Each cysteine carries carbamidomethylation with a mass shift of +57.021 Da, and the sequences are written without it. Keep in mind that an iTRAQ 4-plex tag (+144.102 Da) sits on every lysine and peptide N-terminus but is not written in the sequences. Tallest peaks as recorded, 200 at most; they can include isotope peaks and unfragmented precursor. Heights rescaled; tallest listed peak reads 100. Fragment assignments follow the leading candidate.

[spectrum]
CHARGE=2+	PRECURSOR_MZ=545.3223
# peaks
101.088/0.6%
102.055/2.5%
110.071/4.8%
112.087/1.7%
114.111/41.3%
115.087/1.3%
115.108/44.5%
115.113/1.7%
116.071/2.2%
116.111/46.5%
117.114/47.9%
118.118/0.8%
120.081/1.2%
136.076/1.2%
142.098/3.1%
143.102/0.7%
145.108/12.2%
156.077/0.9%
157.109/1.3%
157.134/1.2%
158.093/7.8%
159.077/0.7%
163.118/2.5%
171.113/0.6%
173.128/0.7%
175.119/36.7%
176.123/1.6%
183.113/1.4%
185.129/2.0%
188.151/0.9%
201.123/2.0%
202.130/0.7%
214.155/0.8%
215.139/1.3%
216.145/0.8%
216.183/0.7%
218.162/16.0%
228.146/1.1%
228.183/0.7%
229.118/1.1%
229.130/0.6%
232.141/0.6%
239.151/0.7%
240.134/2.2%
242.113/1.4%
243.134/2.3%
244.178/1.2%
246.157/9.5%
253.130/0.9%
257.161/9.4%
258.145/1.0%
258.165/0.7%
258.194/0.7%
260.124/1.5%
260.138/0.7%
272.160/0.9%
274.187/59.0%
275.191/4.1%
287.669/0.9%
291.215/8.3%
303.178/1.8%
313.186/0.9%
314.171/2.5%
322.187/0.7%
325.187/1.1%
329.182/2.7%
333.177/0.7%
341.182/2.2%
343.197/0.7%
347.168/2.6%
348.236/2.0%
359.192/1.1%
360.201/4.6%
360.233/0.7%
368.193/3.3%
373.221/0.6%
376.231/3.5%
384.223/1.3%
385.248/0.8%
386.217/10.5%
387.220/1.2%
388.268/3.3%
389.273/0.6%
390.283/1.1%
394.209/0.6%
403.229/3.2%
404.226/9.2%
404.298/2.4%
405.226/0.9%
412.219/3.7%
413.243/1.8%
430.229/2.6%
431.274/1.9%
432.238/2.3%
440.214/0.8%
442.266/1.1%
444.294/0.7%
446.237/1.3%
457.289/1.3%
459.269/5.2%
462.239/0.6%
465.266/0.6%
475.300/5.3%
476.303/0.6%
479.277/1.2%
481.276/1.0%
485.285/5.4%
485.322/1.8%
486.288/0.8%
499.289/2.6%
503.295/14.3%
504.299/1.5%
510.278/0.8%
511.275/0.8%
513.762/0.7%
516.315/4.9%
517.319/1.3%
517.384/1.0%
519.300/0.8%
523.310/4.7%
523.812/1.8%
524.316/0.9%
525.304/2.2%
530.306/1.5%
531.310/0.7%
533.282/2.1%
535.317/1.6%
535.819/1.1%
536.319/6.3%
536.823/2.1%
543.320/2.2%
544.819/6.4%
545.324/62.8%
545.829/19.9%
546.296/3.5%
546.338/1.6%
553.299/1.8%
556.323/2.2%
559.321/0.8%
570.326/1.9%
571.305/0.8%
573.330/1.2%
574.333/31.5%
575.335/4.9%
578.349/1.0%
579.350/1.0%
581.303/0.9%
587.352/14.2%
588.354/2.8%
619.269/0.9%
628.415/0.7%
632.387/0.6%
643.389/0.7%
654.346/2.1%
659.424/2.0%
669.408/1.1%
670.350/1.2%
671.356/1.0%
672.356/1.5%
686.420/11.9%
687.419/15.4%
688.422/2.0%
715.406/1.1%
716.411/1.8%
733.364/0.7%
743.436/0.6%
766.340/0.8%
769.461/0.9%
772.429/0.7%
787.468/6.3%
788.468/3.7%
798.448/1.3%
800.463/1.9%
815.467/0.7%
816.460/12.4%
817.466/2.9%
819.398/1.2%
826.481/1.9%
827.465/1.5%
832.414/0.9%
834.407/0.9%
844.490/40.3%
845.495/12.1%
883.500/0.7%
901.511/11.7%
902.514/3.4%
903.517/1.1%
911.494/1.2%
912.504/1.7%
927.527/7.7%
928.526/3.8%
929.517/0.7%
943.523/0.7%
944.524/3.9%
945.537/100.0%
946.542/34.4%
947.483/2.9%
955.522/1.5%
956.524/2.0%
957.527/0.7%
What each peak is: 175.119: y1, 274.187: y2, 403.229: y3, 516.315: y4, 587.352: y5, 686.420: y6, 787.468: y7, 844.490: y8, 246.157: b1, 303.178: b2, 404.226: b3, 503.295: b4, 574.333: b5, 687.419: b6, 816.460: b7, 157.109: y1-18, 158.093: y1-17, 257.161: y2-17, 499.289: y4-17, 570.326: y5-17, 769.461: y7-18, 826.481: y8-18, 827.465: y8-17, 386.217: b3-18, 485.285: b4-18, 556.323: b5-18, 669.408: b6-18, 798.448: b7-18, 218.162: a1, 376.231: a3, 475.300: a4, 546.338: a5, 659.424: a6, 788.468: a7, 536.319: p-18^2, 545.324: p^2, 157.134: int. AL-28, 159.077: int. GT, 171.113: int. VA, 173.128: int. TV-28, 183.113: int. TV-18, 185.129: int. AL, 201.123: int. TV, 215.139: int. LE-28, 229.118: int. EV, 240.134: int. GTV-18, 243.134: int. LE, 258.145: int. GTV, 272.160: int. TVA, 314.171: int. ALE, 329.182: int. GTVA, 385.248: int. TVAL, 413.243: int. VALE, 102.055: imm. E, 112.087: imm. R-17, 145.108: cleaved tag, 114.111: reporter, 115.108: reporter, 115.113: reporter, 116.111: reporter, 117.114: reporter, 118.118: reporter isotope, 176.123: y1 isotope, 258.165: y2-17 isotope, 275.191: y2 isotope, 387.220: b3-18 isotope, 405.226: b3 isotope, 476.303: a4 isotope, 486.288: b4-18 isotope, 504.299: b4 isotope, 517.319: y4 isotope, 536.823: p-18^2 isotope, 545.829: p^2 isotope, 575.335: b5 isotope, 588.354: y5 isotope, 688.422: b6 isotope, 817.466: b7 isotope, 845.495: y8 isotope
What it could be:
- TGTVALEVR, 99%
PTMs: only the fixed ones
Elemental formula: C44[13C]3H84N13[15N]O15
Calculated monoisotopic mass: 1088.6312 Da
Share of listed intensity explained: 68%
Bonds covered: 8 of 8
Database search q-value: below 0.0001
Protein: Fatty acid synthase (Fasn, P19096)
Residues: 928-936
Taxon: Mus musculus
Observed mass: 1088.630 Da

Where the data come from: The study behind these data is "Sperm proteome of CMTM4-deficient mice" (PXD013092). Taxon: Mus musculus. Peptides were produced with trypsin as the protease. Data acquired on Q Exactive.